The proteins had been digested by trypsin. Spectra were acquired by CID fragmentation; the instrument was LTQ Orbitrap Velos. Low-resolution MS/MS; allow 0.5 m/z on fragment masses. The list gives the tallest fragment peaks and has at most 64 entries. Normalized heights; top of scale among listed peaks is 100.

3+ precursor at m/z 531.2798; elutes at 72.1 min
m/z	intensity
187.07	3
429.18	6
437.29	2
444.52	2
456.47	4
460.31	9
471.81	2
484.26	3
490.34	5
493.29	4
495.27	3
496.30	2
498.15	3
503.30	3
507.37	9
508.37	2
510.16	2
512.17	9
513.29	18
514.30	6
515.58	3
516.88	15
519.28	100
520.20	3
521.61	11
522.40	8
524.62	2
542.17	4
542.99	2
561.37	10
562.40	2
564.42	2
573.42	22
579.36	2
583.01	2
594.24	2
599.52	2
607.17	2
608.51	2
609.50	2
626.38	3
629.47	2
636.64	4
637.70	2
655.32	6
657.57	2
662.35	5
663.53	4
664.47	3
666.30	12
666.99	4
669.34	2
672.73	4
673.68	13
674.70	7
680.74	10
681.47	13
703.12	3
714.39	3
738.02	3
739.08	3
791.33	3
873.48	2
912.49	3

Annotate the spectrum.
y4+ (490.34), y5+ +A (561.37), y6+ +T (662.35), y7+ +E (791.33), y8++ +K (460.31), y10++ +II (573.42), y12++ +GE (666.30), b4-H2O+ (429.18), b6-H2O+ (655.32), b9-H2O++ (507.37), y5+ isotope (562.40)

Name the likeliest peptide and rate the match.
{"EMGEIIKETAELTK": "99%"}

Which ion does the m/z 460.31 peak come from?
What appears at m/z 460.31 is y8++, namely the last 8 residues (KETAELTK), charge 2+.

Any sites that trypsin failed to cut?
1 missed, following K7.

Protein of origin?
UPF0210 protein CD630_26260 (CD630_26260, Q182V9), residues 163 to 176.

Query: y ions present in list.
y4, y5, y6, y7, y8, y10 and y12.